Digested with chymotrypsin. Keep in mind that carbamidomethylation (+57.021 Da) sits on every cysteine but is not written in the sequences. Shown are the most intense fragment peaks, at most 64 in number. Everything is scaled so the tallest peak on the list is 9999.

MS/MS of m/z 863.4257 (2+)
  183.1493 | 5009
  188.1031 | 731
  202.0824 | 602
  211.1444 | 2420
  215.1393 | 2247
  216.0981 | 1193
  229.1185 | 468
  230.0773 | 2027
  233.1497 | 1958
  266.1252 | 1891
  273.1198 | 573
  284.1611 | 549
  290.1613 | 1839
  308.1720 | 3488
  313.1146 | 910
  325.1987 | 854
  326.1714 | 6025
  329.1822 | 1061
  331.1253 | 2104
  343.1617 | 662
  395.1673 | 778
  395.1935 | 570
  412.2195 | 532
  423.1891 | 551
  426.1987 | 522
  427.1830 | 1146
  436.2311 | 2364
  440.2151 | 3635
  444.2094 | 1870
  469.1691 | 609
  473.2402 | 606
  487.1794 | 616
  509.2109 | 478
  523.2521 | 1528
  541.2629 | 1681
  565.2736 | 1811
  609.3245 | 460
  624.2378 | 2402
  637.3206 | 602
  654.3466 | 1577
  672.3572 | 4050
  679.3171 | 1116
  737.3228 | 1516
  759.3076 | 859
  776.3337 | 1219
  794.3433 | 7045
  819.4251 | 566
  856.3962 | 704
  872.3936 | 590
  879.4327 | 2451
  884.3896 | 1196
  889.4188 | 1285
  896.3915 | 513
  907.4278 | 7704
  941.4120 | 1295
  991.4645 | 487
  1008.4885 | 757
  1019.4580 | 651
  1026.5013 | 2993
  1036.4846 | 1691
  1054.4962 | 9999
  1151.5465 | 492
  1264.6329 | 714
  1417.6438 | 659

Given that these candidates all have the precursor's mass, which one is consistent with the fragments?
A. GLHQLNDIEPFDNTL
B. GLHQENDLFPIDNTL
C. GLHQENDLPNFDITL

Answer: B

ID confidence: almost certain
Explained peaks:
mz,ion
183.1493,int(PI-28)
188.1031,int(NT-28)
202.0824,int(ND-28)
211.1444,int(PI)
215.1393,y2-18
216.0981,int(NT)
229.1185,int(DL)
230.0773,int(ND)
233.1497,y2
266.1252,int(HQ)
290.1613,b3-18
308.1720,b3
313.1146,int(DNT-18)
326.1714,int(PID)
329.1822,y3-18
331.1253,int(DNT)
343.1617,int(NDL)
395.1673,int(HQE)
436.2311,b4
440.2151,int(PIDN)
444.2094,y4-18
473.2402,int(DLFP)
487.1794,int(QEND)
509.2109,int(HQEN)
541.2629,int(PIDNT)
565.2736,b5
654.3466,y6-18
672.3572,y6
679.3171,b6
776.3337,b7-18
794.3433,b7
819.4251,y7
879.4327,a8
889.4188,b8-18
907.4278,b8
1026.5013,a9
1036.4846,b9-18
1054.4962,b9
1151.5465,b10
1264.6329,b11